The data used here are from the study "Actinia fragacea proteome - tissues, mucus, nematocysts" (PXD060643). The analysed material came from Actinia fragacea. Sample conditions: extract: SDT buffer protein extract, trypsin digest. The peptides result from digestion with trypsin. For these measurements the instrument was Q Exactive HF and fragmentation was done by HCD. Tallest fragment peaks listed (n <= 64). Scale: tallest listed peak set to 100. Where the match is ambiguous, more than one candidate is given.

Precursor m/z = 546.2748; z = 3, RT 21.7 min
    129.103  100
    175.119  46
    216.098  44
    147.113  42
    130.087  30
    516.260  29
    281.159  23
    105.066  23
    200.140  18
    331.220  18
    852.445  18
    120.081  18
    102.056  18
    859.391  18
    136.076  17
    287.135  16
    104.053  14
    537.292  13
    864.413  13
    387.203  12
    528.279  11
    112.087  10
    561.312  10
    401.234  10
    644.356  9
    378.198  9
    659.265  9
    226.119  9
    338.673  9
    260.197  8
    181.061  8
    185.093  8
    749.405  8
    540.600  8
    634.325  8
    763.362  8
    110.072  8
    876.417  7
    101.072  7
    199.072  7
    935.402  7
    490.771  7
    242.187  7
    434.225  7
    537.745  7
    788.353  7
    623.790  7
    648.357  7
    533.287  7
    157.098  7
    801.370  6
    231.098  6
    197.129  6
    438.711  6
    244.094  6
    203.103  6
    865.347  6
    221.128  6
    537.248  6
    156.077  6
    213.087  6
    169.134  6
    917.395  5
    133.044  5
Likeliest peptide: RLMDKETENEMLK
How sure: very strong
Bond coverage: 9 of 12; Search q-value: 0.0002; Neutral mass: 1635.803 Da
Peak assignments: 102.056 immonium E, 104.053 immonium M, 112.087 immonium R-NH3, 129.103 y1-H2O, 130.087 y1-NH3, 147.113 y1, 242.187 y2-H2O, 260.197 y2, 378.198 b6-H2O^2+, 387.203 b6^2+, 401.234 b3, 516.260 b4, 540.600 precursor-NH3^3+, 623.790 b10^2+, 634.325 y5, 644.356 b5, 763.362 y6, 864.413 y7